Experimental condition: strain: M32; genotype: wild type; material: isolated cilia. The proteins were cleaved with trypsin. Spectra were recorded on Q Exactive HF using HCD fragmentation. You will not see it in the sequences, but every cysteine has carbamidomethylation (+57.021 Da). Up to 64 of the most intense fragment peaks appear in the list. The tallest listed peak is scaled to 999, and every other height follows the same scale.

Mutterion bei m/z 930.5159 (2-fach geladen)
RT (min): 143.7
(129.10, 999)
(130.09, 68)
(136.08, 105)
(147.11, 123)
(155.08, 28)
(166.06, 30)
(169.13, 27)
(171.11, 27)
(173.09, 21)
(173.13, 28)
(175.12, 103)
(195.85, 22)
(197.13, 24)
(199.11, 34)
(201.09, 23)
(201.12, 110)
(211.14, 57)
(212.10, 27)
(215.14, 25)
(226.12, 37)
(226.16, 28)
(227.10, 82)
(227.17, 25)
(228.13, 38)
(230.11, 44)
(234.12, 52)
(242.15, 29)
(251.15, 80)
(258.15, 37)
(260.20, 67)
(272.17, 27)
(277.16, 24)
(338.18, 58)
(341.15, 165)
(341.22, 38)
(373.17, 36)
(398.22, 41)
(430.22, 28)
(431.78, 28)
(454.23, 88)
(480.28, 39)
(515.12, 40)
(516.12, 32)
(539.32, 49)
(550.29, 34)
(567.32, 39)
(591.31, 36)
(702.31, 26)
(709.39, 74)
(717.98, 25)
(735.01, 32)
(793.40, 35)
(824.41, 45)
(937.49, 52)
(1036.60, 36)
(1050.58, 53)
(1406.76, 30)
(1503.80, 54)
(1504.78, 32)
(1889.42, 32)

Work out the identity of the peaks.
y1 +K = 147.11, y2 +I = 260.20, y4 +GY = 480.28, y6 +TQ = 709.39, y7 +D = 824.41, y8 +L = 937.49, y9 +L = 1050.58, y12 +ENL = 1406.76, y13 +P = 1503.80, b9 = 1036.60, y1-H2O = 129.10, y1-NH3 = 130.09, y5-NH3 = 591.31, b7-NH3 = 793.40, b10-H2O²⁺ = 567.32, a2 = 201.12, PEN internal = 341.15, NLL internal = 341.22, PENL internal = 454.23, Y immonium = 136.08

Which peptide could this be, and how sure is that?
1) DLKPENLLLDTQGYIK | 0.98

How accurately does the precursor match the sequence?
The calculated m/z equals 930.5093; accordingly, the error equals +7.1 ppm.

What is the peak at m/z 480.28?
m/z 480.28, ion y4, the last 4 residues (GYIK), charge 1+.

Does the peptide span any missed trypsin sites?
No, none.

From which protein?
cGMP-dependent protein kinase (CPKG1, Q695H0), residues 827 to 842.